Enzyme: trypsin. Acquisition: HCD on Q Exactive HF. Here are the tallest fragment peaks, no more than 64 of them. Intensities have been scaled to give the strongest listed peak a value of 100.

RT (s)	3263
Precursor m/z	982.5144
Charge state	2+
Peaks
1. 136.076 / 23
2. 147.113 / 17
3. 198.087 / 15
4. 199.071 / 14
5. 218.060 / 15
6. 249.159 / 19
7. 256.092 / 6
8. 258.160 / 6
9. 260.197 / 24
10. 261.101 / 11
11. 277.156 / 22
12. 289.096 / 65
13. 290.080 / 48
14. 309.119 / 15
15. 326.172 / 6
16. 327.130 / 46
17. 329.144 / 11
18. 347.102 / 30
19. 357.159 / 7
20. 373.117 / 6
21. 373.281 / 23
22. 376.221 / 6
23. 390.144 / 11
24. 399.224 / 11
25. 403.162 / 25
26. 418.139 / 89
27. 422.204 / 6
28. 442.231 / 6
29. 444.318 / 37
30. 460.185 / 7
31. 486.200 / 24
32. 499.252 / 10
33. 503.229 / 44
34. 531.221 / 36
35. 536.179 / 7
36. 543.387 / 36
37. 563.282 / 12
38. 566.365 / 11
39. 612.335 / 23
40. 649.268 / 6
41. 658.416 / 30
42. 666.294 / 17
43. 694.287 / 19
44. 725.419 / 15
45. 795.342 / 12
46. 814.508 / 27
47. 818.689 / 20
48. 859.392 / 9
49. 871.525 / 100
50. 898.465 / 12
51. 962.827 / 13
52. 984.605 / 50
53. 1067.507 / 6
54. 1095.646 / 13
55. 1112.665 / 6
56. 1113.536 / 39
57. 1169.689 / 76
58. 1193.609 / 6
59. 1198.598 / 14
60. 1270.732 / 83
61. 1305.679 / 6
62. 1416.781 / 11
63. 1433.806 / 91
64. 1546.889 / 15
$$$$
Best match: AGC[Carbamidomethyl]EIYTGQIGGVDVALLK
Probability: 0.99
PTMs: carbamidomethylation on C3
Bond coverage: 15 of 18
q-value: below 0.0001
Observed mass: 1963.014 Da
Stretches of unproven order: A1-C3, G12-V13
Matched peaks:
y9 871.525
y14 1433.806
b4 418.139
y13 1270.732
y12 1169.689
b3 289.096
y10 984.605
internal C[Carbamidomethyl]E 290.080
a5 503.229
y4 444.318
b5 531.221
y5 543.387
y6 658.416
internal GC[Carbamidomethyl]E 347.102
y8 814.508
internal C[Carbamidomethyl]EI 403.162
y2 260.197
y3 373.281
Imm-Y 136.076
internal IY 277.156
b6 694.287
internal IY-CO 249.159
a6 666.294
y1 147.113
y15 1546.889
internal GC[Carbamidomethyl] 218.060
y11-NH3 1095.646
b7 795.342
internal GGVD 329.144
a4 390.144
internal DVAL 399.224
a3 261.101
y14-NH3 1416.781
internal GC[Carbamidomethyl]EI 460.185
y11 1112.665